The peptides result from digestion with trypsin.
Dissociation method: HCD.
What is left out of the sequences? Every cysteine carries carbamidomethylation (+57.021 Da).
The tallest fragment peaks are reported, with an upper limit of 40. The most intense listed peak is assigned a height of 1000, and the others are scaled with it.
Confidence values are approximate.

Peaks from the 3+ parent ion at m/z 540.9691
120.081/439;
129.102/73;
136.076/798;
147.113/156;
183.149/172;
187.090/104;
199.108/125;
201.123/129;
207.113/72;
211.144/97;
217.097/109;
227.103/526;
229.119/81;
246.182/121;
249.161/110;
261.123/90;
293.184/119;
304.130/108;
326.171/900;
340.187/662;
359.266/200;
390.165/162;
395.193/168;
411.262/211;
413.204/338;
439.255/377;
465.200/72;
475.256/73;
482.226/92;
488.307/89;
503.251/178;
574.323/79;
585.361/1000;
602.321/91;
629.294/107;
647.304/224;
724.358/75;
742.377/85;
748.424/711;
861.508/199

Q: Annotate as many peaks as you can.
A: Imm-F = 120.081, y1-H2O = 129.102, Imm-Y = 136.076, y1 = 147.113, internal PI-CO = 183.149, internal PE-CO = 199.108, internal ID-CO = 201.123, a2 = 207.113, internal PI = 211.144, b2-H2O = 217.097, internal PE = 227.103, internal ID = 229.119, y2 = 246.182, internal YP = 261.123, y5^2 = 293.184, b3-H2O = 304.130, internal PID = 326.171, internal PEL = 340.187, y3 = 359.266, internal YPE = 390.165, internal SPID = 413.204, internal PIDI = 439.255, y4 = 488.307, internal IYPE = 503.251, y5 = 585.361, b6-H2O = 629.294, b6 = 647.304, b7-H2O = 742.377, y6 = 748.424, y7 = 861.508

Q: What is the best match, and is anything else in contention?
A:
1. FSSPIDIIYPELVK	99%

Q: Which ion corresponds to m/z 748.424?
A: m/z 748.424 is identified as y6, representing the last 6 residues (YPELVK), charge 1+.

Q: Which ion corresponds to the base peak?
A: At m/z 585.361: y5, corresponding to the last 5 residues (PELVK), charge 1+.

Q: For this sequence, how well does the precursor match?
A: Calculation gives m/z 540.9676, hence an error of +2.7 ppm.